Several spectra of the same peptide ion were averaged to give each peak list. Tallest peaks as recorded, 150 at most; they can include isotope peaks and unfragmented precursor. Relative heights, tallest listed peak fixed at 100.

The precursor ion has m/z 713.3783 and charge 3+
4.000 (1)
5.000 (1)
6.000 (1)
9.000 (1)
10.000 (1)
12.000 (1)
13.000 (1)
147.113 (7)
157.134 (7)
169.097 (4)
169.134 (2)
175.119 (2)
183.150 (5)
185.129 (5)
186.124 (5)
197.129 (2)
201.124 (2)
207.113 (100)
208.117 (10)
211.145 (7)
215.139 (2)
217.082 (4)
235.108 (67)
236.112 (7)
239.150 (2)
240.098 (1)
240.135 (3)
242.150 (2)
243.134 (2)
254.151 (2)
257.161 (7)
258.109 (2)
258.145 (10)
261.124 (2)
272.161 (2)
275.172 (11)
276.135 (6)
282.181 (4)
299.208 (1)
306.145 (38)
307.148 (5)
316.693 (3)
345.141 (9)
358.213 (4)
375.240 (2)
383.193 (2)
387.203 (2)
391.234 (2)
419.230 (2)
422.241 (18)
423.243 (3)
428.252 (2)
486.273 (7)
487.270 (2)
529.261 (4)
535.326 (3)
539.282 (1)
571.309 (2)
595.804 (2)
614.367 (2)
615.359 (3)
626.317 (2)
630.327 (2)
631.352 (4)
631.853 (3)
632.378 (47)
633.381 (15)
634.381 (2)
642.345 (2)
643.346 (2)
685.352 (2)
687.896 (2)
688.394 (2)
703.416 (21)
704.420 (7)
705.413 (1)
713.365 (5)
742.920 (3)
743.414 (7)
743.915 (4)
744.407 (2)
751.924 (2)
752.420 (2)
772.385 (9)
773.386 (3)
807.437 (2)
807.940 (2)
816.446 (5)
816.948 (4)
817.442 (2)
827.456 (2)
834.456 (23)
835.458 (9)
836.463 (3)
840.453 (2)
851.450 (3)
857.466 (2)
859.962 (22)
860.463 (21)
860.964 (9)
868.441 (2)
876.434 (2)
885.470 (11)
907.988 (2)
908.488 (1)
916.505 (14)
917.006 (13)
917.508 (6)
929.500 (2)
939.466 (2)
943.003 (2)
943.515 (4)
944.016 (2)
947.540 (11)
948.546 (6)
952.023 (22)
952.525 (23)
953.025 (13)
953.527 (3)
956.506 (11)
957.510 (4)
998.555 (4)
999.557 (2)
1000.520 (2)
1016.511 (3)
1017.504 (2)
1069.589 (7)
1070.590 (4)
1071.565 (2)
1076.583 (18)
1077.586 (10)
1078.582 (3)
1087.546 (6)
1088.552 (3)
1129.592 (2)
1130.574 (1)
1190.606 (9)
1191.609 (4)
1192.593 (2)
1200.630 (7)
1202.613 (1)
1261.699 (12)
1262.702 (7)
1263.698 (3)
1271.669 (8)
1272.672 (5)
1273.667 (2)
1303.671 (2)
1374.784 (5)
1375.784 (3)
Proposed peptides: {"AYALSEQLK[Carboxymethyl]EIMAPLFQK": 0.99}
Mods: carboxymethylation on K9
Elemental formula: C98H156N22O29S
Calculated mass: 2137.1129 Da
Explained intensity: 60%
Source protein: Ketol-acid reductoisomerase (NADP(+)) (ilvC, P05793)
Peak assignments: 147.113 (y1), 275.172 (y2), 422.241 (y3), 535.326 (y4), 632.378 (y5), 316.693 (y5^2), 703.416 (y6), 834.456 (y7), 947.540 (y8), 1076.583 (y9), 688.394 (y11^2), 235.108 (b2), 306.145 (b3), 419.230 (b4), 257.161 (y2-H2O), 258.145 (y2-NH3), 743.414 (y12-H2O^2), 851.450 (y14-H2O^2), 907.988 (y15-H2O^2), 943.515 (y16-H2O^2), 207.113 (a2), 391.234 (a4), 157.134 (internal AL-CO), 169.097 (internal AP), 183.150 (internal PL-CO), 185.129 (internal AL), 201.124 (internal LS), 211.145 (internal PL), 215.139 (internal EI-CO), 217.082 (internal SE), 240.098 (internal EQ-H2O), 242.150 (internal QL), 243.134 (internal EI), 254.151 (internal ALS-H2O), 258.109 (internal EQ), 272.161 (internal ALS), 276.135 (internal FQ), 282.181 (internal APL), 345.141 (internal SEQ), 358.213 (internal PLF), 428.252 (internal QLK[Carboxymethyl]), 486.273 (internal PLFQ), 208.117 (a2 13C), 236.112 (b2 13C), 307.148 (b3 13C), 423.243 (y3 13C), 487.270 (internal PLFQ 13C), 633.381 (y5 13C), 634.381 (y5 13C2), 704.420 (y6 13C), 705.413 (y6 13C2), 743.915 (y12-H2O^2 13C), 744.407 (y12-H2O^2 13C2), 835.458 (y7 13C), 836.463 (y7 13C2), 908.488 (y15-H2O^2 13C), 944.016 (y16-H2O^2 13C), 948.546 (y8 13C), 1077.586 (y9 13C), 1078.582 (y9 13C2)

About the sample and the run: Material from Escherichia coli was analysed. Peptide fragmentation: HCD.